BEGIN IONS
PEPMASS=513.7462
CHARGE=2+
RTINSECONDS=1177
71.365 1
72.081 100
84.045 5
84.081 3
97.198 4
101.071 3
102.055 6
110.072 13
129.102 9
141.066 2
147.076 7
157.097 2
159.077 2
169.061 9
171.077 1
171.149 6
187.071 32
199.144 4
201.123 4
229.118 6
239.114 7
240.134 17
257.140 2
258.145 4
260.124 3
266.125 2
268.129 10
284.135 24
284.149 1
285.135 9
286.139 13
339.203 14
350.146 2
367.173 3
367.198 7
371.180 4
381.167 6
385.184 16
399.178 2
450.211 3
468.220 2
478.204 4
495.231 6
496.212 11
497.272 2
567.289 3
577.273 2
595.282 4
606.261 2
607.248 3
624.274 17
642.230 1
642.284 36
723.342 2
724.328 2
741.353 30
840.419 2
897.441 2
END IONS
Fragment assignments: y1 = 147.076; y2 = 284.135; y3 = 385.184; y5 = 642.284; y6 = 741.353; y6^2+ = 371.180; y7 = 840.419; y8 = 897.441; b2 = 187.071; b3 = 286.139; y2-H2O = 266.125; y3-H2O = 367.173; y4-H2O = 495.231; y4-NH3 = 496.212; y5-H2O = 624.274; y6-H2O = 723.342; y6-NH3 = 724.328; b2-H2O = 169.061; b3-H2O = 268.129; b4-H2O = 367.198; a1 = 102.055; a2 = 159.077; a3 = 258.145; internal-GV-CO = 129.102; internal-GV = 157.097; internal-VV-CO = 171.149; internal-VV = 199.144; internal-VE-CO = 201.123; internal-VE = 229.118; internal-TH = 239.114; V immonium = 72.081; E-H2O immonium = 84.045; Q immonium = 101.071; H immonium = 110.072
Candidate sequences: {"EGVVEQTHQ": "very strong"}
Modifications: none
Calculated mass: 1025.4778 Da
Error: +0.1 ppm
Share of listed intensity explained: 81%
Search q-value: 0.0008
Protein match: RutC family protein C23G10.2 (C23G10.2, Q10121)
Residues: 83-91
Species: Caenorhabditis elegans
Precursor neutral mass: 1025.478 Da
Peptide ends: one end was not made by the enzyme
Residues the ladder does not order: E5-Q6

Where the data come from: The analysed material came from Caenorhabditis elegans. Protein digestion was performed with trypsin. Measured on Q Exactive HF (HCD).